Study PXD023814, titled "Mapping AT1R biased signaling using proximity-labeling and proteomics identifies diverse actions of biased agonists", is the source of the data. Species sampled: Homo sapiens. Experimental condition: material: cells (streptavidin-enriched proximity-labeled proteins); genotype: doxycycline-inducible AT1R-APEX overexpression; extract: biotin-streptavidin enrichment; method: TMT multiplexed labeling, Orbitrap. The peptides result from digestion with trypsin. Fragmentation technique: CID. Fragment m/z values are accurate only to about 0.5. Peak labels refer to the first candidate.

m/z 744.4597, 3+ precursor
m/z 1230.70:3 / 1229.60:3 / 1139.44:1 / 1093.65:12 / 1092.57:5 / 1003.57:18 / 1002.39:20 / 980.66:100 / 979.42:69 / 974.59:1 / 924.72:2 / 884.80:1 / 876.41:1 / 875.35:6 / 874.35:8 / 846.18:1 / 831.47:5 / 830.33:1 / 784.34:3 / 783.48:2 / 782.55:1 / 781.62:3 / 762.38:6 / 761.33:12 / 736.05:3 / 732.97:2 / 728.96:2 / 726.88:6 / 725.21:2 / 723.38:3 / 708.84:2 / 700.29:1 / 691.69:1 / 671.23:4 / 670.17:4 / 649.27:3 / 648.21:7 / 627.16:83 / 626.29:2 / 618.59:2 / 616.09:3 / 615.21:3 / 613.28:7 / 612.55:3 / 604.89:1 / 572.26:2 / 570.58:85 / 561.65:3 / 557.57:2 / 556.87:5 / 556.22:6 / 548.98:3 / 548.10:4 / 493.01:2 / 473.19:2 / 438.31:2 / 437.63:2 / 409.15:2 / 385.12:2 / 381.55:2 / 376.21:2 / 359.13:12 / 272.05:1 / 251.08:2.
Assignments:
mz,ion
272.05,y2
385.12,y3
570.58,b8++
615.21,y10++
627.16,b9++
648.21,b4
649.27,b4 M+1
670.17,y5
761.33,b5
762.38,b5 M+1
874.35,b6
875.35,b6 M+1
979.42,y8
980.66,b15++
1002.39,b7
1092.57,y9
1229.60,y10
Suggested sequence: (+229.16)-AYALLLQHLPVLVWLPR
Estimated confidence: 99%
Other contenders: none found
Modifications: a TMT 6/10/11-plex tag on the N-terminus
Formula: C107[13C]4H176N25[15N]O22
Theoretical neutral mass: 2230.3557 Da
Mass error: +0.7 ppm
Share of listed intensity explained: 73%
Backbone bonds with an ion: 9 of 16
Observed mass: 2230.357 Da